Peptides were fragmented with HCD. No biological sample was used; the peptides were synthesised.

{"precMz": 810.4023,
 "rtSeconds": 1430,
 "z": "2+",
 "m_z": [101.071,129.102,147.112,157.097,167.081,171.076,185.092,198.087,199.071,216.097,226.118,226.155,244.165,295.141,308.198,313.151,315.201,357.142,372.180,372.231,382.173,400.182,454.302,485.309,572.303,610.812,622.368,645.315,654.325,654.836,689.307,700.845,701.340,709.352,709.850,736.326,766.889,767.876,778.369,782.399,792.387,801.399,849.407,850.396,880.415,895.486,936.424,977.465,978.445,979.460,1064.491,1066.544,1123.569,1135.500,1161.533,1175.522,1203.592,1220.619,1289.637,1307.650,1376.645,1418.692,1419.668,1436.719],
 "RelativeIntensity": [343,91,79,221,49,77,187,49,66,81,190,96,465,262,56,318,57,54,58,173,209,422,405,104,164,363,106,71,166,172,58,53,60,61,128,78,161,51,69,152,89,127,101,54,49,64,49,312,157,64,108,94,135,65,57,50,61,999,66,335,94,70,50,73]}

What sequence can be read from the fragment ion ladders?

The precursor ion (m/z 810.4023, charge 2+) has a neutral mass of 1618.790 Da.

Starting from water plus a proton (19.018), the y series reads from the C-terminus:
y1 147.112: +128.094 = K
y2 244.165: +97.053 = P
y3 315.201: +71.036 = A
y5 485.309: +170.108 = tentatively A + V, or G + L/I, order unknown
y6 622.368: +137.059 = H
y7 782.399: +160.031 = C(+57.02)
y8 895.486: +113.087 = L/I
y10 1066.544: +171.058 = tentatively G + N, order unknown
y11 1123.569: +57.025 = G
y12 1220.619: +97.050 = P
y13 1307.650: +87.031 = S
Delta (MH+ - last y): 312.15 = unidentified residues

The b series is read from the N-terminus and starts from a proton (1.007):
b2 185.092: +184.085 = tentatively P + S, order unknown
b3 313.151: +128.059 = Q
b4 400.182: +87.031 = S
b? 1135.500: +735.318 = unidentified residues
b? 1376.645: +241.145 = tentatively L/I + Q, order unknown
Remainder from the last b ion to MH+ minus water: 225.14 = tentatively K + P, order unknown

Combined: <184.085>QSPG<171.058>LC(+57.02)H<170.108>APK. These steps give only the mass of each gap. L = Leu or Ile.

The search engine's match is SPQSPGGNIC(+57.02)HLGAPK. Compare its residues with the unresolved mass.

The gap of 184.085 is SP, calculated 184.085.
The gap of 171.058 is GN, calculated 171.064.
The gap of 170.108 is LG, calculated 170.106.
The whole peptide comes to 1618.789 Da, against 1618.790 measured.

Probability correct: 99%
Fragment ions: 147.11 y1 | 244.17 y2 | 315.20 y3 | 485.31 y5 | 622.37 y6 | 782.40 y7 | 895.49 y8 | 1066.54 y10 | 1123.57 y11 | 1220.62 y12 | 610.81 y12++ | 1307.65 y13 | 654.33 y13++ | 766.89 y15++ | 185.09 b2 | 313.15 b3 | 400.18 b4 | 1135.50 b11 | 1376.65 b14 | 129.10 y1-H2O | 226.16 y2-H2O | 1203.59 y12-NH3 | 1289.64 y13-H2O | 645.32 y13-H2O++ | 1418.69 y14-NH3 | 709.35 y14-H2O++ | 709.85 y14-NH3++ | 167.08 b2-H2O | 295.14 b3-H2O | 382.17 b4-H2O | 157.10 a2 | 801.40 precursor-H2O++ | 198.09 int(QS-H2O) | 216.10 int(QS) | 226.12 int(PQ) | 101.07 immonium Q